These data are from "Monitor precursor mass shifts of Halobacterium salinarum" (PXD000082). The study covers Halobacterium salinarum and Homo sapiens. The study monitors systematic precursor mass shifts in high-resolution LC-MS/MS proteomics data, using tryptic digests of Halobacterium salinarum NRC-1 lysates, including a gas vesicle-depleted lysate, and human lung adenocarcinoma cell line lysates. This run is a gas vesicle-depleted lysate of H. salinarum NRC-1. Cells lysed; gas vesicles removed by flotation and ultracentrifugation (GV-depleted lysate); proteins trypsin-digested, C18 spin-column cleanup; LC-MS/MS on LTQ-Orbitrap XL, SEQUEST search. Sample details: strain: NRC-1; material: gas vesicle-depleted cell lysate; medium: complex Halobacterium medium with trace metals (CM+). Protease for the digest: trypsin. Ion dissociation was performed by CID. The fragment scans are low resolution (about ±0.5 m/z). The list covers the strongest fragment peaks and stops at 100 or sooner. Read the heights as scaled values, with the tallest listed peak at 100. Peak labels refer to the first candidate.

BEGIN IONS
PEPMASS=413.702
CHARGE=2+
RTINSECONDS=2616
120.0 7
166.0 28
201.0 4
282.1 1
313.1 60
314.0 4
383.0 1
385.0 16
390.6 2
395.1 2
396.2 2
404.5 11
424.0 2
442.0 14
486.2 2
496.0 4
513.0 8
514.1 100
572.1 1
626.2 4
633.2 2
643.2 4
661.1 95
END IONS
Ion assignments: immonium F = 120.0; y1 = 166.0; b2 = 201.0; y2 = 313.1; b3 = 314.0; b4 = 385.0; p-H2O(2+) = 404.5; y3-H2O = 424.0; y3 = 442.0; a5 = 486.2; y4 = 513.0; b5 = 514.1; y5 = 626.2; a6 = 633.2; b6-H2O = 643.2; b6 = 661.1
Likeliest peptide: AEIAEFF
How sure: 0.99
Next best: none
Elemental formula: C40H55N7O12 | Cleavages seen: 5 of 6 | Species: Halobacterium salinarum | Measured neutral mass: 825.389 Da | Cleavage: one end was not made by the enzyme